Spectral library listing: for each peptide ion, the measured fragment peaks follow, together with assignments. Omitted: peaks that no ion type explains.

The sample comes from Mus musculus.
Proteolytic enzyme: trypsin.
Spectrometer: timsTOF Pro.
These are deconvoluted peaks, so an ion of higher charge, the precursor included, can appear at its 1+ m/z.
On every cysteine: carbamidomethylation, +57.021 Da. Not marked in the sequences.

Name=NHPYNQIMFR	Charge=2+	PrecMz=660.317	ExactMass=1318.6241
mass/charge, Height, assignment
235.08, 8.1, b2-NH3
252.11, 20.1, b2
392.19, 4.7, internal-IMF
396.20, 5.5, y6-NH3^2+
566.30, 6.8, y4
603.29, 8.4, y9^2+
808.41, 6.4, y6
849.41, 3.5, b7-H2O
971.46, 8.0, y7
972.46, 9.2, y7 isotope
1051.47, 7.6, y8-NH3
1068.53, 100.0, y8
$$$$
Est. probability: 0.99

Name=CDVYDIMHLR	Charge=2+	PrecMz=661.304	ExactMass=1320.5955
mass/charge, Height, assignment
248.07, 10.2, a2
276.06, 21.1, b2
347.13, 9.1, a3
375.13, 21.9, b3
378.17, 4.1, internal-DVY
382.19, 2.7, internal-IMH
408.23, 2.5, y3-NH3
425.26, 8.5, y3
556.30, 24.0, y4
635.21, 3.9, b5-H2O
652.30, 7.1, prec-H2O^2+
652.36, 7.3, y5-NH3
652.78, 3.4, prec-NH3^2+
653.22, 7.8, b5
669.39, 57.0, y5
767.38, 4.4, y6-NH3
784.41, 69.1, y6
930.45, 5.7, y7-NH3
947.47, 100.0, y7
1046.55, 14.1, y8
1321.60, 16.1, prec
$$$$
Est. probability: 0.99

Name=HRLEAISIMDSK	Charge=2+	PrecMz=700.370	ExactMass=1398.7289
mass/charge, Height, assignment
480.21, 6.1, y4
519.27, 5.0, b4-NH3
590.30, 1.5, b5-NH3
662.31, 2.6, y6-H2O
691.37, 4.5, prec-H2O^2+
691.85, 3.4, prec-NH3^2+
720.41, 4.9, b6
789.43, 5.6, b7-H2O
807.45, 8.9, b7
892.53, 5.8, a8
920.53, 5.1, b8
1051.56, 4.1, b9
1149.55, 1.8, b10-NH3
1166.60, 8.7, b10
1253.61, 2.9, b11
1399.74, 100.0, prec
$$$$
Est. probability: 0.99